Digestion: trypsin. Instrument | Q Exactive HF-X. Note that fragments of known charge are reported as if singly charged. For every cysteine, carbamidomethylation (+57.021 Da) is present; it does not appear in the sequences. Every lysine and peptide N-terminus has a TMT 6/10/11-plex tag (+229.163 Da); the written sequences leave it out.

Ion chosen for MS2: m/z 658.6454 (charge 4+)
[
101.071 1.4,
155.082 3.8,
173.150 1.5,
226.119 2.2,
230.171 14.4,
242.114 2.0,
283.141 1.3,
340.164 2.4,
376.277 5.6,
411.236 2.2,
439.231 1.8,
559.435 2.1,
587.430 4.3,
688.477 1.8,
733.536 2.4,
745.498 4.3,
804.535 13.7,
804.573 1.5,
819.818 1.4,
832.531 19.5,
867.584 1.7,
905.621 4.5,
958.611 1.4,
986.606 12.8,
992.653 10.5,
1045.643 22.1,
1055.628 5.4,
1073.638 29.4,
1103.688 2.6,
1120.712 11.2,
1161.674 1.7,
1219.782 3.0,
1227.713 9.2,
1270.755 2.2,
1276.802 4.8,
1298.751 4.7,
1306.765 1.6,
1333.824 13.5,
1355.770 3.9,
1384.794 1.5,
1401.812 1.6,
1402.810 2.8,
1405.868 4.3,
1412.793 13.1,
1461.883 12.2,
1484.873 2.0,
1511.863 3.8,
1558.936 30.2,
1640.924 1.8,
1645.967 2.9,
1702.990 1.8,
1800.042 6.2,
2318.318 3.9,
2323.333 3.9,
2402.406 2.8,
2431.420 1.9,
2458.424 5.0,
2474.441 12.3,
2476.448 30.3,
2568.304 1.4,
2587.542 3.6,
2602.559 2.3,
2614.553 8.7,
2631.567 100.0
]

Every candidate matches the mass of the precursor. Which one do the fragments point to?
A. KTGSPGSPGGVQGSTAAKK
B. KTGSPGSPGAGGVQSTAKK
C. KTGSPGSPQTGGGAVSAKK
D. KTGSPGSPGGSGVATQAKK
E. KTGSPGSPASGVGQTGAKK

The answer is B. Matches (b and y ions) = 17 for A, 25 for B, 16 for C, 15 for D and 15 for E.

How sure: 0.99
Fragment matches: 2631.567: p, 1558.936: y12, 1073.638: b7, 1045.643: a7, 832.531: b4, 230.171: intact tag, 804.535: a4, 1333.824: y9, 1412.793: b12, 986.606: b6, 1461.883: y11, 1120.712: y6, 992.653: y5, 1227.713: b9, 1800.042: y15, 376.277: y1, 1055.628: b7-H2O, 1276.802: y8, 1298.751: b10, 905.621: y4, 745.498: b3, 587.430: b1, 1355.770: b11, 155.082: internal-PG, 1511.863: b13, 1219.782: y7, 1645.967: y13, 1103.688: y6-NH3, 733.536: y2, 340.164: internal-PGAGG, 1270.755: a10, 226.119: internal-PGA, 559.435: a1, 242.114: internal-GSP, 439.231: internal-PGAGGV, 1702.990: y14, 688.477: b2, 1384.794: a12, 804.573: y3, 101.071: imm. Q, 958.611: a6, 283.141: internal-PGAG